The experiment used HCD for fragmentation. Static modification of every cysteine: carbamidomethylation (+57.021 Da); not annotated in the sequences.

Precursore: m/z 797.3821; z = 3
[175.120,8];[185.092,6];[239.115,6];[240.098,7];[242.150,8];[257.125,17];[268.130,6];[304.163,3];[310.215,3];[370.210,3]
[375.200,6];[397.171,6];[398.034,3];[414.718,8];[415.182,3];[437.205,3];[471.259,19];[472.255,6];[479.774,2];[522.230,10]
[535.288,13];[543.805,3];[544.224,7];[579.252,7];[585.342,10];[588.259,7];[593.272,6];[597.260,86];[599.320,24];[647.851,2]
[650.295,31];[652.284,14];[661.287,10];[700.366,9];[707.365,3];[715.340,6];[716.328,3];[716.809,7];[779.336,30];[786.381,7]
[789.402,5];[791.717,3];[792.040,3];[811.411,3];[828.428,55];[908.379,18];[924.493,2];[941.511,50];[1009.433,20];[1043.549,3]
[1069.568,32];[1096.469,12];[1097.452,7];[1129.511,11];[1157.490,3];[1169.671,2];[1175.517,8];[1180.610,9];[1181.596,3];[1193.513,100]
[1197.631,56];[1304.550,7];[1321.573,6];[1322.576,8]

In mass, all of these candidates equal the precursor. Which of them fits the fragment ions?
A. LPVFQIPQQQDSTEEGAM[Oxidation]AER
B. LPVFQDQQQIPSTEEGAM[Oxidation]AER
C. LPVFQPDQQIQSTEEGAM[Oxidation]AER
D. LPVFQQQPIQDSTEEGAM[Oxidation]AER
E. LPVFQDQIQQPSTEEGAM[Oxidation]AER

The answer is E. Ion matches (b and y): 12 for A, 17 for B, 12 for C, 12 for D and 21 for E.

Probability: 0.98
Ions assigned: y1 at 175.120, internal-PS at 185.092, internal-QI at 242.150, internal-QQ at 257.125, y2 at 304.163, b3 at 310.215, internal-QIQ at 370.210, y3 at 375.200, internal-PSTE at 415.182, internal-PVFQ at 472.255, y4 at 522.230, internal-PSTEE at 544.224, b5 at 585.342, y11-H2O^2 at 588.259, y5 at 593.272, y11^2 at 597.260, y6 at 650.295, y12-H2O^2 at 652.284, y12^2 at 661.287, b6 at 700.366, y7-CH4SO at 715.340, y13-NH3^2 at 716.809, y7 at 779.336, precursor-NH3^3 at 791.717, b7-NH3 at 811.411, b7 at 828.428, y8 at 908.379, b8-NH3 at 924.493, b8 at 941.511, y9 at 1009.433, b9 at 1069.568, y10 at 1096.469, y11-CH4SO at 1129.511, y11-H2O at 1175.517, b10-NH3 at 1180.610, y11 at 1193.513, b10 at 1197.631, y12-NH3 at 1304.550, y12 at 1321.573, y12 13C at 1322.576